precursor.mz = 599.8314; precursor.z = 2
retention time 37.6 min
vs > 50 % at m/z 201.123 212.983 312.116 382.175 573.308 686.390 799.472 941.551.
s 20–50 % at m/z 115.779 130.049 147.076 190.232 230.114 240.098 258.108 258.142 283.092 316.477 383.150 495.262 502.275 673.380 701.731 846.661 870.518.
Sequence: QEAAILAAANAR 99%
Chemical formula: C50H87N17O17
Theoretical neutral mass: 1197.6466 Da
Precursor error: +1.4 ppm
Matched intensity: 63%
Organism: Acinetobacter junii
Peak annotations:
m/z 502.275: y5
m/z 573.308: y6
m/z 686.390: y7
m/z 799.472: y8
m/z 870.518: y9
m/z 941.551: y10
m/z 258.108: b2
m/z 240.098: b2-H2O
m/z 312.116: b3-NH3
m/z 382.175: b4-H2O
m/z 383.150: b4-NH3
m/z 495.262: b5-H2O
m/z 230.114: a2

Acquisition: The peptides result from digestion with trypsin. The data come from Q Exactive HF.